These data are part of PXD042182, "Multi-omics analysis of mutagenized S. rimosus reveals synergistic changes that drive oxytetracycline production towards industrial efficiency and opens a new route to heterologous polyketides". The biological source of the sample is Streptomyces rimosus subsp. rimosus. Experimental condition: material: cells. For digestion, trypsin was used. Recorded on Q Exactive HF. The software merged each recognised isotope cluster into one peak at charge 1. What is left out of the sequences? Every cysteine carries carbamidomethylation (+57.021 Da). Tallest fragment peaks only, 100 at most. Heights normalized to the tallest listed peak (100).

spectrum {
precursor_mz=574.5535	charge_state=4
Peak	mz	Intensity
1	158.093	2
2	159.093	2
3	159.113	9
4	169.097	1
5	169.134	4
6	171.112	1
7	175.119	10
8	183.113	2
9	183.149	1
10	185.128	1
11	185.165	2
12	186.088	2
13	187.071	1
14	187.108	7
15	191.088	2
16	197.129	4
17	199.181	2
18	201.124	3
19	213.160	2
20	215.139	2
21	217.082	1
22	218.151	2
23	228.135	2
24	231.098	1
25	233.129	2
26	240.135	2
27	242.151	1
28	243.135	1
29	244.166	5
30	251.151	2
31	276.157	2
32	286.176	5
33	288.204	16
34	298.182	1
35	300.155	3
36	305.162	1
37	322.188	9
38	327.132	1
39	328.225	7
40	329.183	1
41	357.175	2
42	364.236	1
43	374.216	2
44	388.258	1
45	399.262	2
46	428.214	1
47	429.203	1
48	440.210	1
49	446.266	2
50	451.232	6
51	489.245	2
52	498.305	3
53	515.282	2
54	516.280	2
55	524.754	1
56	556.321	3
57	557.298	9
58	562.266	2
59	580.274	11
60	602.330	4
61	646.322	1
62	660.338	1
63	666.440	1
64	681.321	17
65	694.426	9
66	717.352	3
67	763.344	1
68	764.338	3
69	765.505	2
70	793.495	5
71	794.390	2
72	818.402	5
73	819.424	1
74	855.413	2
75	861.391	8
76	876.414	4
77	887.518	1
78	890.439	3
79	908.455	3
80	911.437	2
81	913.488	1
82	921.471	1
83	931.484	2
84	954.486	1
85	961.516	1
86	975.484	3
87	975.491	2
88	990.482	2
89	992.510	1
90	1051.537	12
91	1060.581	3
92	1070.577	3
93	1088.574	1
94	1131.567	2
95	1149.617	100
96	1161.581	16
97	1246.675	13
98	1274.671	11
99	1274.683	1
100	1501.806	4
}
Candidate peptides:
#1 SVVLIHHTGCGLLNLTEEFR | 0.99
Mods: only the fixed ones | Monoisotopic mass: 2294.1841 Da | Mass error: +0.3 ppm | Cleavages seen: 13 of 19 | Taxon: Streptomyces rimosus | Observed mass: 2294.185 Da
Peak assignments: 158.09 is y1-NH3, 159.11 is a2, 169.10 is b2-H2O, 175.12 is y1, 187.11 is b2, 286.18 is b3, 305.16 is y2-NH3, 322.19 is y2, 329.18 is int(NLT), 364.24 is int(LIH), 399.26 is b4, 451.23 is y3, 562.27 is y4-H2O, 580.27 is y4, 681.32 is y5, 887.52 is b8, 890.44 is y7-H2O, 908.46 is y7, 1161.58 is b11, 1246.68 is a12, 1274.67 is b12, 1501.81 is b14